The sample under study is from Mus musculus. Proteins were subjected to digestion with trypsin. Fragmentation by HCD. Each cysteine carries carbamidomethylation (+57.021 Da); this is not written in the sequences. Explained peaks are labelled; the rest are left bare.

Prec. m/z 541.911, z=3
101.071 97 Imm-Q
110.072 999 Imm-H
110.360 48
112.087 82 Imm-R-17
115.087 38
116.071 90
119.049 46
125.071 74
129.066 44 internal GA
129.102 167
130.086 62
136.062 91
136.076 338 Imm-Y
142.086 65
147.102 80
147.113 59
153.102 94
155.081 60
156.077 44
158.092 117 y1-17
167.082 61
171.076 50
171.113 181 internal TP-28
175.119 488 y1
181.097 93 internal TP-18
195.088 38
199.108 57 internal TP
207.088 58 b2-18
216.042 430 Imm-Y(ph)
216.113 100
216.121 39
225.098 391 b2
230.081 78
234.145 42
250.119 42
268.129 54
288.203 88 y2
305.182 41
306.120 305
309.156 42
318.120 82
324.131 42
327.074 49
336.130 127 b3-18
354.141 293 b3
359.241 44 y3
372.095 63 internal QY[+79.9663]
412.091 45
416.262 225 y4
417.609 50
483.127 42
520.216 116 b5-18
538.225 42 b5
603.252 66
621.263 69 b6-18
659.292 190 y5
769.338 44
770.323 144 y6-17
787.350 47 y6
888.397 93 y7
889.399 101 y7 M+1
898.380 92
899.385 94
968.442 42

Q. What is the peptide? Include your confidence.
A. HSEPSTPTQY[+79.9663]GALR
Confidence: very strong, 99%

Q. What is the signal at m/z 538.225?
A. The ion b5 gives the peak at m/z 538.225; it corresponds to the first 5 residues (HSEPS), charge 1+.

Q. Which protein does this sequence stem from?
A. Disks large-associated protein 2 (Dlgap2, Q8BJ42), residues 810 to 823.

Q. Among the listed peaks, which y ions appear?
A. y1, y2, y3, y4, y5, y6 and y7.